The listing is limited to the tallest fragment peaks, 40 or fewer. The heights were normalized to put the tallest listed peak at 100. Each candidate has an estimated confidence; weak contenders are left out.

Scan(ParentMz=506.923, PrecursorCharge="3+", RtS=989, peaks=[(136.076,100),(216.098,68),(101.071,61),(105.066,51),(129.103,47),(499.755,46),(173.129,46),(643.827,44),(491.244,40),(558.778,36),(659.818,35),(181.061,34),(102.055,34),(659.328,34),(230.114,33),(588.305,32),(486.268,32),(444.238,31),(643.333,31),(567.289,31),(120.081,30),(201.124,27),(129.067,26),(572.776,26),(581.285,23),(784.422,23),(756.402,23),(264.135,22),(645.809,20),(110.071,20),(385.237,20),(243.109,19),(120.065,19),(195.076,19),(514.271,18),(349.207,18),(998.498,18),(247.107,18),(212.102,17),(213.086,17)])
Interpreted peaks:
mz,ion
120.065,y1
349.207,y3
486.268,y4
784.422,y7
588.305,y10^2+
216.098,b2
102.055,y1-18
643.333,y11-18^2+
643.827,y11-17^2+
101.071,imm(Q)
110.071,imm(H)
136.076,imm(Y)
Interpretation: SQQYDLNALHKTT (0.99)
Mods: none
Molecular formula: C65H103N19O23
Monoisotopic mass: 1517.7474 Da
Matched intensity: 37%
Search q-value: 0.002
Species: Homo sapiens
Neutral mass: 1517.747 Da
Residues whose order the peaks leave open: S1-Q2, Y4-L6, N7-L9, K11-T12

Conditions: The sample was prepared from Homo sapiens. Sample details: material: sperm; extract: acid-extracted protamines, gel bands of protamine 1 and 2. Digested with trypsin. The instrument was Orbitrap Fusion Lumos.